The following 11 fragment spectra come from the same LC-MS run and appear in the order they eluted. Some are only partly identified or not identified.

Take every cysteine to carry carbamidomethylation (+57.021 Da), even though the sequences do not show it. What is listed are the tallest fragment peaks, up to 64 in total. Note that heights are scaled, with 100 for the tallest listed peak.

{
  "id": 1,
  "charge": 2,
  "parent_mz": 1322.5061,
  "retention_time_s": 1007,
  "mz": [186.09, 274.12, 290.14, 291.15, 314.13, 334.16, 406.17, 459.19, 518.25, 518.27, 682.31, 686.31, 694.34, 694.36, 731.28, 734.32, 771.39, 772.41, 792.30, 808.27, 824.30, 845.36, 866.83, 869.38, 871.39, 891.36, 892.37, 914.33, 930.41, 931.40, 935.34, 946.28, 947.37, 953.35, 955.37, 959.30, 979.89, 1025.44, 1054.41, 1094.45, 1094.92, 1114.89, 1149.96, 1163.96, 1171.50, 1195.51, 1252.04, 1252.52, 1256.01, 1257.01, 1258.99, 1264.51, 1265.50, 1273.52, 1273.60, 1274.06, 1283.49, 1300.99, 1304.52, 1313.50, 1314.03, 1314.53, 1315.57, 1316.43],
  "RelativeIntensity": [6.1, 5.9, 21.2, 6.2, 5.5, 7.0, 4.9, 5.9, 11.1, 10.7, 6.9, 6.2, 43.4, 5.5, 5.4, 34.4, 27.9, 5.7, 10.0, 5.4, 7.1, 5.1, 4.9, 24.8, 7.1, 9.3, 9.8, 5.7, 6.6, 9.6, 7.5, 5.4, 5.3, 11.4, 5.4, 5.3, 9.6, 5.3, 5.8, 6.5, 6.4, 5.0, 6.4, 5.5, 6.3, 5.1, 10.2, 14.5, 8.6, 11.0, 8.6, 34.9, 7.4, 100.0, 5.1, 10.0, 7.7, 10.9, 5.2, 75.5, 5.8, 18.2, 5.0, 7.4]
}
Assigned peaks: y2 +DR = 290.14, y4 +ID = 518.25, y6 +TD = 734.32, y12++ = 731.28, b9 = 824.30, b10 +E = 953.35, b11 +T = 1054.41, y7-H2O = 845.36, b10-H2O = 935.34, p-H3PO4++ = 1273.52, p-H2O++ = 1313.50, internal-AGG = 186.09
Match: EGEAAGGDHETES(ph)TSDKETDIDDR
Probability correct: 35%
Other contenders: EGEAAGGDHETESTS(ph)DKETDIDDR (35%); EGEAAGGDHETEST(ph)SDKETDIDDR (15%)
These differ only in where the modification sits.

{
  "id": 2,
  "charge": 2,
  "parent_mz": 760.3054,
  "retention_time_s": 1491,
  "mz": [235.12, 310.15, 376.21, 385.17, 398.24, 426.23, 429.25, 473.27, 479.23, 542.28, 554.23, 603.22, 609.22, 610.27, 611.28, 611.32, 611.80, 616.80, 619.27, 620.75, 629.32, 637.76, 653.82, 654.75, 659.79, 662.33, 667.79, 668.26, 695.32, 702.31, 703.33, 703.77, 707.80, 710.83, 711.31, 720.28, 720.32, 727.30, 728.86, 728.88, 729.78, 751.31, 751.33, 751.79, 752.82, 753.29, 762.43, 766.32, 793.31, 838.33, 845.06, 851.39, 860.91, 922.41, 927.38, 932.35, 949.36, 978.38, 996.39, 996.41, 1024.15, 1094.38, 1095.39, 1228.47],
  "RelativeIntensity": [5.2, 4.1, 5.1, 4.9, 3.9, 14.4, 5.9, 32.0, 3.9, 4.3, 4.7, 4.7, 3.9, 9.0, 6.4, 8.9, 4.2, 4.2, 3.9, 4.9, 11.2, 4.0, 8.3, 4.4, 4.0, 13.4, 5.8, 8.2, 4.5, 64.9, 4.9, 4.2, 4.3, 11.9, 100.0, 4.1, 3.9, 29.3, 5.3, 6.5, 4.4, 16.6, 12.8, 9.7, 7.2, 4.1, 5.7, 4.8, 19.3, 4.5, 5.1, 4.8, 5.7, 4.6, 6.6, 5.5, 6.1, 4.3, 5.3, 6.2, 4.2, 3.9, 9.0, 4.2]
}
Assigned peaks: y4 = 376.21, y5 +P = 473.27, y7 +SS(ph) = 727.30, y9 +AE = 927.38, y10 +S(ph) = 1094.38, y12++ +LQ = 668.26, b4 = 426.23, b7 +S(ph)AE = 793.31, y6-H3PO4 = 542.28, y7-H3PO4 = 629.32, y8-H2O = 838.33, y10-H3PO4 = 996.41, y11-NH3++ = 603.22, y12-H3PO4++ = 619.27, y13-H3PO4++ = 667.79, b7-H3PO4 = 695.32, b9-H3PO4 = 949.36, a4 = 398.24, p-H3PO4++ = 711.31, p-H2O++ = 751.31, p-NH3++ = 751.79
Match: SPLQS(ph)AESS(ph)PTAGK
Probability correct: 95%

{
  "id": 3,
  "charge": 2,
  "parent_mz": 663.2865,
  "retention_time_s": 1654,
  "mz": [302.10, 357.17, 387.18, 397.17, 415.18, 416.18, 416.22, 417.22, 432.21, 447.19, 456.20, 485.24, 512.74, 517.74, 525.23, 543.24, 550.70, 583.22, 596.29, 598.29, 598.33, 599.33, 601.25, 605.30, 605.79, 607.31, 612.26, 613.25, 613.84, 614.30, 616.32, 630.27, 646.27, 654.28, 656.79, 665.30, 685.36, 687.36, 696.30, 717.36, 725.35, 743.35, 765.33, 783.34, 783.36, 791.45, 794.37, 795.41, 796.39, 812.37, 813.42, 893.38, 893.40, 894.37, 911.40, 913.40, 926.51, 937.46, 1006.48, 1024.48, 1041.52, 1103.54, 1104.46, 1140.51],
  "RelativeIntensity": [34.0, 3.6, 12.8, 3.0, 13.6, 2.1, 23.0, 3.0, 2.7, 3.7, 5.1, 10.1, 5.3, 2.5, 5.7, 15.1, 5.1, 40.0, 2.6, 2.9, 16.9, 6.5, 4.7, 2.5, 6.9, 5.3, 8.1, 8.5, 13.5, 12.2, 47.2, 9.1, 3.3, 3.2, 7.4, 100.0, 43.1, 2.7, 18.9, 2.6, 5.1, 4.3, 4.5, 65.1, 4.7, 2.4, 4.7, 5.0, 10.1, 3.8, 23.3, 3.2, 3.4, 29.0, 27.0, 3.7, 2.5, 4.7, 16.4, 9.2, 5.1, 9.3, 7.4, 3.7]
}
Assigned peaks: y4 = 416.22, y5 +S(ph) = 583.22, y6 +I = 696.30, y7 +S = 783.34, y8 +Q = 911.40, y8++ = 456.20, y9 +L = 1024.48, y9++ = 512.74, b3 +GED = 302.10, b4 +L = 415.18, b5 +Q = 543.24, b6 +S = 630.27, b7 +I = 743.35, y5-H3PO4 = 485.24, y6-H3PO4 = 598.33, y7-H3PO4 = 685.36, y7-H2O = 765.33, y8-H3PO4 = 813.42, y8-H2O = 893.38, y8-NH3 = 894.37, y8-H2O++ = 447.19, y9-H3PO4 = 926.51, y10-H3PO4 = 1041.52, b4-H2O = 397.17, b5-H2O = 525.23, b6-H2O = 612.26, b7-H2O = 725.35, b8-H3PO4 = 812.37, a4 = 387.18, p-H3PO4++ = 614.30, p-H2O++ = 654.28, internal-DLQ = 357.17
Match: GEDLQSIS(ph)PGSR
Probability correct: 98%

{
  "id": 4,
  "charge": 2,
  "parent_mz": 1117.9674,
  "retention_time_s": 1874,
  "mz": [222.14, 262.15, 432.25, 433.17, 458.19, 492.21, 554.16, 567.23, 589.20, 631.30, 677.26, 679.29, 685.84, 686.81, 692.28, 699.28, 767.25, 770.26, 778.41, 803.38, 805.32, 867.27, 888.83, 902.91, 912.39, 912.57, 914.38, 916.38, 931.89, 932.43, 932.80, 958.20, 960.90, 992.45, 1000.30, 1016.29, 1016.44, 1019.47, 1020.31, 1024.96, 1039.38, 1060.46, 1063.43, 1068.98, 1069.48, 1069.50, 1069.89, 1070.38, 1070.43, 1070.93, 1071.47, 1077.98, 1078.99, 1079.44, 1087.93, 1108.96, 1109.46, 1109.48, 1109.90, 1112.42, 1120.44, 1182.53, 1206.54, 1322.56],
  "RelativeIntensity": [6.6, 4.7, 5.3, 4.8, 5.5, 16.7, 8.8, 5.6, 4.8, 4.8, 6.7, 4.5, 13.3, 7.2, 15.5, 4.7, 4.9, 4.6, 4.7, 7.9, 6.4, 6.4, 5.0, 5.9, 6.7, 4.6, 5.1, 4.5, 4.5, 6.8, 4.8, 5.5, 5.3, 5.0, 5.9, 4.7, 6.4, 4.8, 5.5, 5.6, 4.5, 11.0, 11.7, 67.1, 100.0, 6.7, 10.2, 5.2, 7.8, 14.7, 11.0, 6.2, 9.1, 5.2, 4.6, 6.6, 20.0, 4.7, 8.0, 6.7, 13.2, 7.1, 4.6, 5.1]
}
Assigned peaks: y4 = 432.25, y9 = 932.43, y11 +SY = 1182.53, b4 = 554.16, p-H3PO4++ = 1068.98, p-H2O++ = 1108.96, p-NH3++ = 1109.46, p-H3PO4++ 13C = 1069.48
Match: RDS(ph)DGANSVASYENEGASGIR
Probability correct: 40%
Other contenders: RDSDGANS(ph)VASYENEGASGIR (15%)
These differ only in where the modification sits.

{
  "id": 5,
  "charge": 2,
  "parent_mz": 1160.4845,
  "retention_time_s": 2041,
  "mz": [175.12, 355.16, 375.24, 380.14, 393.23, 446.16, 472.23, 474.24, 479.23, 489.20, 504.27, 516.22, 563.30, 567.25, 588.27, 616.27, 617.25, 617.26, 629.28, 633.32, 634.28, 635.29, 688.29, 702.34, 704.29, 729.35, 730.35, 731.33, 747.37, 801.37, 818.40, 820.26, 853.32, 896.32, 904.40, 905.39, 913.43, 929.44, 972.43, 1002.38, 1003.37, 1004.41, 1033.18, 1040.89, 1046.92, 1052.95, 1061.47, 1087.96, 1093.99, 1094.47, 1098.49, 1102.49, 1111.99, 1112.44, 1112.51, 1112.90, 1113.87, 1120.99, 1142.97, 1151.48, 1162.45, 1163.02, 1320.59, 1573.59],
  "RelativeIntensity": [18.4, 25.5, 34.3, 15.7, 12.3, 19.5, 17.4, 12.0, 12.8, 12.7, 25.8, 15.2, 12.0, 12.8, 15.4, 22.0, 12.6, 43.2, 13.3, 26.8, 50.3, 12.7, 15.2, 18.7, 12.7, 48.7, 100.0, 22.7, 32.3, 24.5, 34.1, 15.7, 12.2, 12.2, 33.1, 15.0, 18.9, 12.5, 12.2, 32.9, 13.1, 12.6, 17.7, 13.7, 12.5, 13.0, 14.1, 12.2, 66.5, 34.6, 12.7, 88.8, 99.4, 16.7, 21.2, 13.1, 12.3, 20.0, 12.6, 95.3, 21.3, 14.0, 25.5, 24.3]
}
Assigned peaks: y1 +R = 175.12, y3 +SL = 375.24, y4 +E = 504.27, y5 +E = 633.32, y8 +SS(ph)D = 1002.38, y13 = 1573.59, b5 = 634.28, b6 +I = 747.37, b7 +A = 818.40, y8-H3PO4 = 904.40, b3-NH3 = 355.16, b5-H2O = 616.27, b5-NH3 = 617.25, b6-H2O = 729.35, b7-NH3 = 801.37, b8-H2O = 929.44, p-H2O++ = 1151.48
Match: QKDFDIAEQNESS(ph)DEESLR
Probability correct: 50%
Other contenders: QKDFDIAEQNES(ph)SDEESLR (40%)
These differ only in where the modification sits.

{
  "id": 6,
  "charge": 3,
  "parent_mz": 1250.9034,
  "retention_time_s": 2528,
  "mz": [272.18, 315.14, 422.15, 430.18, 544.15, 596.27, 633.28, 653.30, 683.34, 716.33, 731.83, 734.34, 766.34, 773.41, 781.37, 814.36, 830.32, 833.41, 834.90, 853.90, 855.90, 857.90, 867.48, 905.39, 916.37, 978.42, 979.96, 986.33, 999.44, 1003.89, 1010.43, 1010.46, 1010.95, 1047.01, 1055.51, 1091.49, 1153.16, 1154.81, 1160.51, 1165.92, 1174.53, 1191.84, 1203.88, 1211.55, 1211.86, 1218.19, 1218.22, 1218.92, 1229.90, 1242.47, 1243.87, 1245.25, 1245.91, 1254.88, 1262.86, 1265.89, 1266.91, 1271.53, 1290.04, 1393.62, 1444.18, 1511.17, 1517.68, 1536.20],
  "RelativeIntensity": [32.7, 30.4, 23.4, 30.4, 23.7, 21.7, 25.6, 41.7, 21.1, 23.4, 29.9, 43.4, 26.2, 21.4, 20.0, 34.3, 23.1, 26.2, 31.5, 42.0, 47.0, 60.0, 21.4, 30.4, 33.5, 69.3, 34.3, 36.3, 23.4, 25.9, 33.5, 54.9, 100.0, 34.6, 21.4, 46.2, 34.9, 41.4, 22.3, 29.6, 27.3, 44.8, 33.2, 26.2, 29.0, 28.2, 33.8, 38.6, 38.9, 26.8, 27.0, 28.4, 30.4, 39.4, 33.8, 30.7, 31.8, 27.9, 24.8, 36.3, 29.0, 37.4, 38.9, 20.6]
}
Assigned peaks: y5 = 653.30, y6 +Q = 781.37, y15++ = 853.90, y18++ +PES = 1010.46, y21++ +TQA = 1160.51, b6 = 734.34, b8 +PM(ox) = 978.42, b10 +PV = 1174.53, b12++ +QE = 716.33, b25++ = 1393.62, b7-NH3 = 814.36, b15-NH3++ = 857.90, b20-NH3++ = 1091.49, p-H3PO4+++ = 1218.22, p-NH3+++ = 1245.25, internal-PVQETQ = 683.34
Match: EKEPSYPM(ox)PVQETQAPESPGENSEQALQTLS(ph)PR
Probability correct: 80%
Other contenders: EKEPSYPM(ox)PVQETQAPESPGENSEQALQT(ph)LSPR (10%)
These differ only in where the modification sits.

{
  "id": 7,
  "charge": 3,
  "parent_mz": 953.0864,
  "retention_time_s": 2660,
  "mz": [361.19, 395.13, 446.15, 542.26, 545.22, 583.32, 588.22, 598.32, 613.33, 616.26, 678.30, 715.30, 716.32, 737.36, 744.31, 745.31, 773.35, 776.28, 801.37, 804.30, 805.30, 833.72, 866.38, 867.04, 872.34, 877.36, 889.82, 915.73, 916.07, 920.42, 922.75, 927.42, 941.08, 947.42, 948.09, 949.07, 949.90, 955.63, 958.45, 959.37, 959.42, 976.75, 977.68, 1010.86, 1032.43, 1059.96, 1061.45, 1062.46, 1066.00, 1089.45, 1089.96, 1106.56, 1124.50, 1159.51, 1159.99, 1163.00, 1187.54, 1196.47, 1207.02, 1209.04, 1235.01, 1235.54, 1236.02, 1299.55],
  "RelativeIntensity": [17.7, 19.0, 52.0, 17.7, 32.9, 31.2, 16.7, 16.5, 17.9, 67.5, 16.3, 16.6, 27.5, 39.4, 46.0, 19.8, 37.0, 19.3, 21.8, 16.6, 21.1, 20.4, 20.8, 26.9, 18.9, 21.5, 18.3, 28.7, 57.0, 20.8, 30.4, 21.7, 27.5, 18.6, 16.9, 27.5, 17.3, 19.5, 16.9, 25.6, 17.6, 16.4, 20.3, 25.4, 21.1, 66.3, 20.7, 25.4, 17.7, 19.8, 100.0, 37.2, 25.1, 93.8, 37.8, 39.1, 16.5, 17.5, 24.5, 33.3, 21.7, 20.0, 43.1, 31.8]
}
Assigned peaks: y16++ = 1032.43, y18++ +GG = 1089.45, y21++ +GSF = 1235.01, b7 = 737.36, p-H3PO4+++ = 920.42
Match: IFQGSFGGPTLYENPHYQS(ph)PNMHR
Probability correct: 35%
Other contenders: IFQGSFGGPTLYENPHY(ph)QSPNMHR (20%); IFQGSFGGPTLY(ph)ENPHYQSPNMHR (5%)
These differ only in where the modification sits.

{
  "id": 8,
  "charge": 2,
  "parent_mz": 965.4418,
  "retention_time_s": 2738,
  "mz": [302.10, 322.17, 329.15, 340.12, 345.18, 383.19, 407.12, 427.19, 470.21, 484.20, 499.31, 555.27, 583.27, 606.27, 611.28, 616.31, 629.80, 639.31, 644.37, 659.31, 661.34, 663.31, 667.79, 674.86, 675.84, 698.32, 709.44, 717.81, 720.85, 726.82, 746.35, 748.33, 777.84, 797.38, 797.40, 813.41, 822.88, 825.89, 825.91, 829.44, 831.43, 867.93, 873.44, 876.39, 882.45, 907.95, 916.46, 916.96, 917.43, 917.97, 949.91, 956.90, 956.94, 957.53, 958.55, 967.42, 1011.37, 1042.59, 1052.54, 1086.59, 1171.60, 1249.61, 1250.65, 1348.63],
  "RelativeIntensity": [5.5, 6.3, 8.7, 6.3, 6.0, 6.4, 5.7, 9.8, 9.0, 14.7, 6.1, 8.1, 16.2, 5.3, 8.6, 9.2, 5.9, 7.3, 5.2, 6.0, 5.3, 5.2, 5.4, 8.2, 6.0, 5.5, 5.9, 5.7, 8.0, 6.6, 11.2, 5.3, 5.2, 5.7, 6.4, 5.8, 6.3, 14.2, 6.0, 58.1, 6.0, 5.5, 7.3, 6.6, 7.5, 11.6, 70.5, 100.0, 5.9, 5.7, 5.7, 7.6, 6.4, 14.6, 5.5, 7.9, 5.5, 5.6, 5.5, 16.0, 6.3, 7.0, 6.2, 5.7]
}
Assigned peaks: y7 = 829.44, y8 +K = 957.53, y9 +E = 1086.59, y11++ +VY = 674.86, y10-H2O++ = 616.31, y15-NH3++ = 873.44, b5-H3PO4 = 484.20, b6-H3PO4 = 583.27, b7-H3PO4 = 746.35, p-H3PO4++ = 916.46, p-NH3++ = 956.94, internal-GED = 302.10, p-H3PO4++ 13C = 916.96
Match: S(ph)IGEDVYEKPISELDR
Probability correct: 90%

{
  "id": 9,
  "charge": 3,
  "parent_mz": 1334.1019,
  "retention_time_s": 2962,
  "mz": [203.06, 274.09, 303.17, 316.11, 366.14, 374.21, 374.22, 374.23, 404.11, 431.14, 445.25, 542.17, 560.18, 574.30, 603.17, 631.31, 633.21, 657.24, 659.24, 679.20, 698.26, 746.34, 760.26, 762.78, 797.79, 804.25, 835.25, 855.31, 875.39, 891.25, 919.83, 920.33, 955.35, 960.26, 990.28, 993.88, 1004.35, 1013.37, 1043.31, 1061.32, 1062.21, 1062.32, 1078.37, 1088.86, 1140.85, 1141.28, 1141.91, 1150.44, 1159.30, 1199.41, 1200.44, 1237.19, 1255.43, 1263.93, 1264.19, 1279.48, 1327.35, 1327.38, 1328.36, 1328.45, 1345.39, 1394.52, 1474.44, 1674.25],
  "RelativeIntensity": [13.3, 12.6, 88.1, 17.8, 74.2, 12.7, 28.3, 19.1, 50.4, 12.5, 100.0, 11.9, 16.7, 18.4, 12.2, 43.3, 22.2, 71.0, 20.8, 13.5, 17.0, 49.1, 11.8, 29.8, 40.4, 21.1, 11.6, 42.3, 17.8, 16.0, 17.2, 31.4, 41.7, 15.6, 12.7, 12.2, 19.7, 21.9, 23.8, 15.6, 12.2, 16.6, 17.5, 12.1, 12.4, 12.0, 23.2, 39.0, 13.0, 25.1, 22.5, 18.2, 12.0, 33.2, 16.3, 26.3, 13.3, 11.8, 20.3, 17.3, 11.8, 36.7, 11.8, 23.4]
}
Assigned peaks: y3 +GAR = 303.17, y4 +A = 374.22, y5 +A = 445.25, y6 +E = 574.30, y7 +G = 631.31, y8 +D = 746.34, y9 +E = 875.39, y11 +DC = 1150.44, y12 +E = 1279.48, y13 +D = 1394.52, y15++ +AE = 797.79, y16++ +D = 855.31, y17++ +E = 919.83, y18++ +A = 955.35, y21++ +EED = 1141.91, y22++ +D = 1199.41, y23++ +E = 1263.93, y24++ +E = 1328.45, b3 +(ac)-MDD = 404.11, b7 = 891.25, b9 +S(ph)T = 1159.30, b10 +W = 1345.39, b11 +E = 1474.44, y19-NH3++ = 1004.35, y23-NH3++ = 1255.43, b8-H3PO4 = 960.26, b9-H3PO4 = 1061.32, b9-H2O = 1141.28, b10-H2O = 1327.38, y17++ 13C = 920.33, b9-H3PO4 13C = 1062.32
Match: (ac)-MDDPDCDS(ph)TWEEDEEDAEDAEDEDCEDGEAAGAR
Probability correct: 95%

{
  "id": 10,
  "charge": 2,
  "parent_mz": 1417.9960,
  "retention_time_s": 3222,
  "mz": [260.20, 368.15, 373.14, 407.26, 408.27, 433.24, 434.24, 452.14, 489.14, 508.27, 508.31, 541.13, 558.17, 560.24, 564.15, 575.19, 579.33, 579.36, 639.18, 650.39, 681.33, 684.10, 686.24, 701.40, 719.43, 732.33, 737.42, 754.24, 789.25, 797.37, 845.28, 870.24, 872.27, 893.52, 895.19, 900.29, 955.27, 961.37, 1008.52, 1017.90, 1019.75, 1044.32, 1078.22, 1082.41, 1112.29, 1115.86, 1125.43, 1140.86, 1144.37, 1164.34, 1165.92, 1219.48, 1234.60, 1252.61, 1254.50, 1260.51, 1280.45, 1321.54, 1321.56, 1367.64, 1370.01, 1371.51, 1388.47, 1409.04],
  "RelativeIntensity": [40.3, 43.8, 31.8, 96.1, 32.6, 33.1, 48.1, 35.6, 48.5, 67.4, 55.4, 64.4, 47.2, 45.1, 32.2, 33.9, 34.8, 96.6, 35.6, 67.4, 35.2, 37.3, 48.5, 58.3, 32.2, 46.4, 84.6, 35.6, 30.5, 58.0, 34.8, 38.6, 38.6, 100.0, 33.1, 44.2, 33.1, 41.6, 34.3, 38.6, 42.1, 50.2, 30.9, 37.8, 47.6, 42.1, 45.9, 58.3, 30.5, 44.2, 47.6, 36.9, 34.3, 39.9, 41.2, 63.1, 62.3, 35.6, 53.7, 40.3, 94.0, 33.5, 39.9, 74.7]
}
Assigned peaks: y2 +LK = 260.20, y3 +F = 407.26, y4 +T = 508.31, y5 +A = 579.36, y6 +A = 650.39, y7 +S = 737.42, y9 +GV = 893.52, y10 +D = 1008.52, y12 +DE = 1252.61, b3 +NEE = 373.14, b5 +DS = 575.19, y12-H2O = 1234.60, y21-H3PO4++ = 1125.43, y21-NH3++ = 1165.92, b5-NH3 = 558.17, b6-H2O = 686.24, b9-NH3 = 1078.22, b10-H3PO4 = 1112.29
Match: NEEDSEGS(ph)S(ph)DEDEDEDGVSAATFLK
Probability correct: 85%
Other contenders: NEEDS(ph)EGSS(ph)DEDEDEDGVSAATFLK (5%); NEEDS(ph)EGS(ph)SDEDEDEDGVSAATFLK (5%)
These differ only in where the modification sits.

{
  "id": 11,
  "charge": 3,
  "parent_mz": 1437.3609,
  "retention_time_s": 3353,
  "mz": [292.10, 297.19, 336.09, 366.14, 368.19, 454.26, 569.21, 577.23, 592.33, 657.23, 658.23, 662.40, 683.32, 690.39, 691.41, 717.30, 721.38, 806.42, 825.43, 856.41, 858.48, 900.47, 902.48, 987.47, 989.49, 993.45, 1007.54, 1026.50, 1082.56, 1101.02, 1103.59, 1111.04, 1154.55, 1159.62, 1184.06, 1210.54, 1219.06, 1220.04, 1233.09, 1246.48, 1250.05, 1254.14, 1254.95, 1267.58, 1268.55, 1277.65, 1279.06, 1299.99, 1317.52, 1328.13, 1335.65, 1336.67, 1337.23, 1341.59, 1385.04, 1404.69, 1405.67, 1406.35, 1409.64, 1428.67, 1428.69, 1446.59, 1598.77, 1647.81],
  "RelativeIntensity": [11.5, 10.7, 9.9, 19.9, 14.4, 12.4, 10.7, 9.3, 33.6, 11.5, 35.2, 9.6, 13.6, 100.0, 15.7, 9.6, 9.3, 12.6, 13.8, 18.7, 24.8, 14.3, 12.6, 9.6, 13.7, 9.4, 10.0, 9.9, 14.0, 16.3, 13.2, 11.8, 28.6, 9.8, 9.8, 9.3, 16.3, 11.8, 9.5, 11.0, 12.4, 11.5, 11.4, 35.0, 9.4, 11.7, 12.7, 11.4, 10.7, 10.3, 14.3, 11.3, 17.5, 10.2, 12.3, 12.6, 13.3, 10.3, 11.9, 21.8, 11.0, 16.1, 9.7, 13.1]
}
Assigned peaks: y12 = 1428.69, y18++ = 1026.50, y21++ +PAF = 1184.06, y26++ = 1428.67, b4 = 454.26, b6 +HV = 690.39, b8 +PA = 858.48, b26++ = 1335.65, b21-H3PO4++ = 1007.54, a6 = 662.40, p-H3PO4+++ = 1404.69, internal-PAK = 297.19, internal-PAS(ph) = 336.09
Match: (ac)-AQVLHVPAPFPGTPGPAS(ph)PPAFPAKDPDPPYSVETPYGYR
Probability correct: 35%
Other contenders: (ac)-AQVLHVPAPFPGT(ph)PGPASPPAFPAKDPDPPYSVETPYGYR (20%)
These differ only in where the modification sits.

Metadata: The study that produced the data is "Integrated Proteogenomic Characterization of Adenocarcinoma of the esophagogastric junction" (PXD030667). The sample under study is from Homo sapiens. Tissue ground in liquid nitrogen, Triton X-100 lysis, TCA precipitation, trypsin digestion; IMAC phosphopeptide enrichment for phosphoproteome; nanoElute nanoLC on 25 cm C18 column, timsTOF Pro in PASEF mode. The protease used was trypsin.